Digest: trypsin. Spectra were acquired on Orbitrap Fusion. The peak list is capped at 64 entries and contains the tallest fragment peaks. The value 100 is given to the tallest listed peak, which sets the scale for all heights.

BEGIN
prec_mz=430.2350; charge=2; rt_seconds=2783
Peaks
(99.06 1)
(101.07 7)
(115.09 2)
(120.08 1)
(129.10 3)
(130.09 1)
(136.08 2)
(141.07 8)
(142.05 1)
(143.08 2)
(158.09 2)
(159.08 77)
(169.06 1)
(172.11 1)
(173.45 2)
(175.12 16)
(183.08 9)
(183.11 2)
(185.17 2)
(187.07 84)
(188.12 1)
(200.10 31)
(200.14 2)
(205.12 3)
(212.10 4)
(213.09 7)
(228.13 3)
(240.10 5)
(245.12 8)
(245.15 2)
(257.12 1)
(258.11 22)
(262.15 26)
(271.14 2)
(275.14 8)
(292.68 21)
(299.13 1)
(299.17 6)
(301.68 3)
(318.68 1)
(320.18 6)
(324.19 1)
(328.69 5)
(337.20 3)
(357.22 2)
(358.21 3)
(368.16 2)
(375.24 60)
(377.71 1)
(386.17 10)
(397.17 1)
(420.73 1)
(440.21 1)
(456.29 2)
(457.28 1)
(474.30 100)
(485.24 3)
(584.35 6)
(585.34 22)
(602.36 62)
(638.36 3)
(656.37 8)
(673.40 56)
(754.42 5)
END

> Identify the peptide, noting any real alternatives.
DAAQVISR (99%)

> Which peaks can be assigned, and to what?
101.07 [imm Q] | 115.09 [int AA-CO] | 143.08 [int AA] | 158.09 [y1-NH3] | 159.08 [a2] | 169.06 [b2-H2O] | 172.11 [int AQ-CO] | 175.12 [y1] | 187.07 [b2] | 200.10 [int AQ] | 200.14 [int QV-CO] | 228.13 [int QV] | 240.10 [b3-H2O] | 245.12 [y2-NH3] | 258.11 [b3] | 262.15 [y2] | 271.14 [int AAQ] | 292.68 [y5-H2O++] | 299.17 [int AQV] | 301.68 [y5++] | 328.69 [y6-NH3++] | 337.20 [y6++] | 357.22 [y3-H2O] | 358.21 [y3-NH3] | 368.16 [b4-H2O] | 375.24 [y3] | 386.17 [b4] | 456.29 [y4-H2O] | 457.28 [y4-NH3] | 474.30 [y4] | 485.24 [b5] | 584.35 [y5-H2O] | 585.34 [y5-NH3] | 602.36 [y5] | 656.37 [y6-NH3] | 673.40 [y6]

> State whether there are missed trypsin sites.
It has none.

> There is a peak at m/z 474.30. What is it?
That's y4 at m/z 474.30, in other words the last 4 residues (VISR), charge 1+.